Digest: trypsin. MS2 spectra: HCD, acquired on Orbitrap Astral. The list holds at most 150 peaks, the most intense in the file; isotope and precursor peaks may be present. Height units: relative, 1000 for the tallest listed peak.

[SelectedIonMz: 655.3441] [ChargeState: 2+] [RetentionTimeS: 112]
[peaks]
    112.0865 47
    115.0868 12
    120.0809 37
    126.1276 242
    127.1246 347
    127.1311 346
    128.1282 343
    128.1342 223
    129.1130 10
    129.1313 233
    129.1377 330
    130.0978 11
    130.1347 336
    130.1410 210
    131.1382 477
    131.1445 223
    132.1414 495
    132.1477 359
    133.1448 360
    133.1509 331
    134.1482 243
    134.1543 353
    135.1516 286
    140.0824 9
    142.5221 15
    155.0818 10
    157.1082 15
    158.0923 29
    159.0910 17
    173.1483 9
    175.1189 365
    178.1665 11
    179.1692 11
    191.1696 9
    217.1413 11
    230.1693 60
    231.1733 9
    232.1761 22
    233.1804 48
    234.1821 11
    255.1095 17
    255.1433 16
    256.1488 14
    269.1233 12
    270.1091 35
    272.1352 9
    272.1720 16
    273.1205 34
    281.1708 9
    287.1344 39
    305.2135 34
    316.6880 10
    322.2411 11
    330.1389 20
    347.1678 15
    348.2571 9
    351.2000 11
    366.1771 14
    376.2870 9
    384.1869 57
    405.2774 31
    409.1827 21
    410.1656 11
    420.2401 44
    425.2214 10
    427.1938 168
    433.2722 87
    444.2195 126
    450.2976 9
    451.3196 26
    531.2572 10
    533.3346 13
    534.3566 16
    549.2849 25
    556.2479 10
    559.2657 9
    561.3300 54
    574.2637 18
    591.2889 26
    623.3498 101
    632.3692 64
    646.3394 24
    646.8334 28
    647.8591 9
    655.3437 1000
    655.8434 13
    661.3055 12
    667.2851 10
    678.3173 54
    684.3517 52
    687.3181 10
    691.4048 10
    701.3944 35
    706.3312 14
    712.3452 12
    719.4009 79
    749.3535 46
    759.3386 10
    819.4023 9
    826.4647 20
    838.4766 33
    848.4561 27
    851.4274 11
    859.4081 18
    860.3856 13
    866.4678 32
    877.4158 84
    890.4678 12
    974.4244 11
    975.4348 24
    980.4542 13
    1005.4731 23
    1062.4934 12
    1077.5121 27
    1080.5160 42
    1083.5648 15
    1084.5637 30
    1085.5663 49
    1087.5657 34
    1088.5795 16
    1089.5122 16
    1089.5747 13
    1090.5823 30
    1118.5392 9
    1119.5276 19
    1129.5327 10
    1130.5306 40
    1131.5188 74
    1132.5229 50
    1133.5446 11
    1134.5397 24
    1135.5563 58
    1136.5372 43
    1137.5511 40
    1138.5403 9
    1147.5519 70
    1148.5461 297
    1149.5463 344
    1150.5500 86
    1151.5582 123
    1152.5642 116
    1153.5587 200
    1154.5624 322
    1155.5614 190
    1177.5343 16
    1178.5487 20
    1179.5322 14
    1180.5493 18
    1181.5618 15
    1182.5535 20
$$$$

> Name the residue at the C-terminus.
Arginine (R).

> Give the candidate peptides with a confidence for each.
[TMTpro]-QQASFPGDR
Posterior probability: 0.99

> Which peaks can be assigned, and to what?
112.0865: imm. R-NH3, 120.0809: imm. F, 126.1276: reporter ion, 127.1246: reporter ion, 127.1311: reporter ion, 128.1282: reporter ion, 128.1342: reporter ion, 129.1130: imm. R, 129.1313: reporter ion, 129.1377: reporter ion, 130.1347: reporter ion, 130.1410: reporter ion, 131.1382: reporter ion, 131.1445: reporter ion, 132.1414: reporter ion, 132.1477: reporter ion, 133.1448: reporter ion, 133.1509: reporter ion, 134.1482: reporter ion, 134.1543: reporter ion, 135.1516: reporter ion, 157.1082: y(1)-H2O, 158.0923: y(1)-NH3, 175.1189: y(1), 269.1233: internal QAS-H2O, 270.1091: internal PGD, 272.1352: y(2)-H2O, 273.1205: y(2)-NH3, 287.1344: internal QAS, 305.2135: cleaved tag, 330.1389: y(3)-NH3, 347.1678: y(3), 366.1771: y(7)-H2O²⁺, 405.2774: a(1), 427.1938: y(4)-NH3, 433.2722: b(1), 444.2195: y(4), 533.3346: a(2), 561.3300: b(2), 574.2637: y(5)-NH3, 591.2889: y(5), 632.3692: b(3), 646.3394: precursor-H2O²⁺, 646.8334: precursor-NH3²⁺, 655.3437: precursor²⁺, 655.8434: precursor²⁺ M+1, 678.3173: y(6), 691.4048: a(4), 701.3944: b(4)-H2O, 719.4009: b(4), 749.3535: y(7), 838.4766: a(5), 848.4561: b(5)-H2O, 859.4081: y(8)-H2O, 860.3856: y(8)-NH3, 866.4678: b(5), 877.4158: y(8), 1118.5392: b(8)-NH3, 1135.5563: b(8)

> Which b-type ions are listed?
b1, b2, b3, b4, b5 and b8.